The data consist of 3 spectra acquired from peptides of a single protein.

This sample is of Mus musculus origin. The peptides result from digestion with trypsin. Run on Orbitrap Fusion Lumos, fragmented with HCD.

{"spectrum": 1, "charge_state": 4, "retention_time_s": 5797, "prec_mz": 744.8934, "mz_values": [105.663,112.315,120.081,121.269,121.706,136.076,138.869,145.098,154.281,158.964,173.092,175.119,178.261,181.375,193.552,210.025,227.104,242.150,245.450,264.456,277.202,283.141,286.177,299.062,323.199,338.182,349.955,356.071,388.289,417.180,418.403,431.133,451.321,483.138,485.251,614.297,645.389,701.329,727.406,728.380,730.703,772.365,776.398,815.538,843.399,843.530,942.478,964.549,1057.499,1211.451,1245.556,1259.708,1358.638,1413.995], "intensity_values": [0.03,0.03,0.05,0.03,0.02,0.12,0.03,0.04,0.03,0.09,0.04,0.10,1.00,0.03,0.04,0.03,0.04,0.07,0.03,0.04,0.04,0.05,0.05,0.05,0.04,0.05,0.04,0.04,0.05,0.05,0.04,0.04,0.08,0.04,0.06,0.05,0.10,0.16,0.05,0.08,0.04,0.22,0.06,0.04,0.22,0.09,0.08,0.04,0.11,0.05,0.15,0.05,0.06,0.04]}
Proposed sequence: TAIQAAGYPDK[+304.2071]VVIGMDVAASEFYR
P(correct): 0.99
Marked peaks:
imm F: 120.081
imm Y: 136.076
a2: 145.098
b2: 173.092
y1: 175.119
int VAA: 242.150
b3: 286.177
y2: 338.182
int IGMD: 417.180
y3: 485.251
y4: 614.297
int PDK[+304.2071]: 645.389
y5: 701.329
y6: 772.365
b8: 776.398
y7: 843.399
int PDK[+304.2071]VV: 843.530
y8: 942.478
y9: 1057.499
y11: 1245.556
y12: 1358.638

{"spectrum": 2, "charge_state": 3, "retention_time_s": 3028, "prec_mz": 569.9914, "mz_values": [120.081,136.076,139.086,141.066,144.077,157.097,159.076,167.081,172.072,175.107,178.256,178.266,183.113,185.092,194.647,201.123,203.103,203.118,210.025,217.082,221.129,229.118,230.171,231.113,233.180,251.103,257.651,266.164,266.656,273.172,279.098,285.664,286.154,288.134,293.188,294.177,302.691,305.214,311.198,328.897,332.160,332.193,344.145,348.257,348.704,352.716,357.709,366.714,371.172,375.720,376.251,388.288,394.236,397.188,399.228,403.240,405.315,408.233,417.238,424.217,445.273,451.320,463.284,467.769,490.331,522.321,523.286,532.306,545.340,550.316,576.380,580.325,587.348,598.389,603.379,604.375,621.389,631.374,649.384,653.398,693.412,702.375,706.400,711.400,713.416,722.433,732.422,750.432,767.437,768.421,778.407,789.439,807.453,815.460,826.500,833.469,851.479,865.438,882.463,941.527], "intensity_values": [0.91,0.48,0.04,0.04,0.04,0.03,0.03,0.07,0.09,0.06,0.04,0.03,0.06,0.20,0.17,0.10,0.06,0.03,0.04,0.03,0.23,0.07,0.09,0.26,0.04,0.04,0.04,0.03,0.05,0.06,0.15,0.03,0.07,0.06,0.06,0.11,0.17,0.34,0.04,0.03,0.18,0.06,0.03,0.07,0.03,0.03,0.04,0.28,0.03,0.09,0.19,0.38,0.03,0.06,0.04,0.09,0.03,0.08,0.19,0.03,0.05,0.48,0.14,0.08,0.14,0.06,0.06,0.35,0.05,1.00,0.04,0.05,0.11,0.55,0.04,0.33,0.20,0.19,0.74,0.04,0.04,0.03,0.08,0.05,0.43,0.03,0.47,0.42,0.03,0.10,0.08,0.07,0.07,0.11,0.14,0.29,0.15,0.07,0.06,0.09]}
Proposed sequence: NGK[+304.2071]YDLDFK[+304.2071]
P(correct): 0.99
Marked peaks:
imm F: 120.081
imm Y: 136.076
a2: 144.077
b2: 172.072
b3-NH3++: 294.177
b3++: 302.691
cleaved tag: 305.214
int DLD: 344.145
y1: 451.320
a3: 576.380
b3-NH3: 587.348
y2: 598.389
b3: 604.375
int GK[+304.2071]Y: 653.398
int K[+304.2071]YD: 711.400
y3: 713.416
b4: 767.437
int GK[+304.2071]YD: 768.421
y4: 826.500
b5-NH3: 865.438
b5: 882.463
y5: 941.527

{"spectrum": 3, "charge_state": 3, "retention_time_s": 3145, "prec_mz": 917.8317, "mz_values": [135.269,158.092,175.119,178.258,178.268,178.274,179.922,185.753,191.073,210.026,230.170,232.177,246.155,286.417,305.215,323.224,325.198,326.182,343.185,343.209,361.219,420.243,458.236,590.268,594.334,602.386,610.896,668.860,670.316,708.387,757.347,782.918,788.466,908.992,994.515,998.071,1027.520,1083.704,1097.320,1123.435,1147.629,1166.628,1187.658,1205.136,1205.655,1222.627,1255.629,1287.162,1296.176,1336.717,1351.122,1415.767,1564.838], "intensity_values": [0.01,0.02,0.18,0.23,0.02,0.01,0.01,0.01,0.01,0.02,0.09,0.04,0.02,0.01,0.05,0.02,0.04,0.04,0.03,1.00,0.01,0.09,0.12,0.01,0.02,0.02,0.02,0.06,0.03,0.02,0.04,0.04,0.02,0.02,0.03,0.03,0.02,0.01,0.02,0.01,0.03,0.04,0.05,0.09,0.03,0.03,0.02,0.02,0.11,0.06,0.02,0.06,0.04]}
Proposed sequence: [+304.2071]-N[+0.9840]GK[+304.2071]YDLDFK[+304.2071]SPDDPAR
P(correct): 0.99
Marked peaks:
y1-NH3: 158.092
y1: 175.119
y2: 246.155
cleaved tag: 305.215
y3-H2O: 325.198
y3-NH3: 326.182
y3: 343.209
b1: 420.243
y4: 458.236
b5++: 594.334
y9++: 668.860
y6: 670.316
b7++: 708.387
y7: 757.347
y11++: 782.918
b9++: 998.071
b12++: 1147.629
y15++: 1166.628
b5: 1187.658
b13++: 1205.136
y9: 1336.717
b7: 1415.767
y11: 1564.838

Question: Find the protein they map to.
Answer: Beta-enolase (Eno3, P21550).

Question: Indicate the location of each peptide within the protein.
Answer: TAIQAAGYPDKVVIGMDVAASEFYR (229-253), NGKYDLDFK (254-262), NGKYDLDFKSPDDPAR (254-269).

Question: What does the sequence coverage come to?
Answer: The peptides cover 41 of the 434 residues, i.e. 9%.